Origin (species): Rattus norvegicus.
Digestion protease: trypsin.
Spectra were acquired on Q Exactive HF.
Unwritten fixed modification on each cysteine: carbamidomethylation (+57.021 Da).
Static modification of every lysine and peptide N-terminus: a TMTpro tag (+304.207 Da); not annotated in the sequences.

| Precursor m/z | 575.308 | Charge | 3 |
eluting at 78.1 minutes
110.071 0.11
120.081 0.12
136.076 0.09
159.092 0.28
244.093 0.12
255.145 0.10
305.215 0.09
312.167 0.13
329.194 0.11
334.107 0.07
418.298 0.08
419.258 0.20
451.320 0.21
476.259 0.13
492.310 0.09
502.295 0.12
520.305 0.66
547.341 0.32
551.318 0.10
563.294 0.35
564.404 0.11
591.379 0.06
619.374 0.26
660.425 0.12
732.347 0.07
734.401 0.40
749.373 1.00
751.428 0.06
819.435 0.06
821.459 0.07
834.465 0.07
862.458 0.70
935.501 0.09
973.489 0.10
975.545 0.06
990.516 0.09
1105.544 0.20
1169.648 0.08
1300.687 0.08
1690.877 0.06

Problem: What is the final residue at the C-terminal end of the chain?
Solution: Arginine, written R.

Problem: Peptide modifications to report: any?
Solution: None to report.

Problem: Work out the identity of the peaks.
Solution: {"y3 +GPR": 329.194, "y4 +F": 476.259, "y5 +S": 563.294, "y6 +W": 749.373, "y8 +QI": 990.516, "y9 +D": 1105.544, "b1 +N": 419.258, "b2 +T": 520.305, "b3 +V": 619.374, "b4 +D": 734.401, "b5 +Q": 862.458, "b6 +I": 975.545, "y2-NH3": 255.145, "y3-NH3": 312.167, "y6-NH3": 732.347, "y8-NH3": 973.489, "b2-H2O": 502.295, "a2": 492.310, "a3": 591.379, "a5": 834.465, "internal-DQ": 244.093, "imm. F": 120.081, "imm. W": 159.092, "intact tag": 305.215}

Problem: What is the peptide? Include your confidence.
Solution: NTVDQIWSFGPR
ID confidence: confident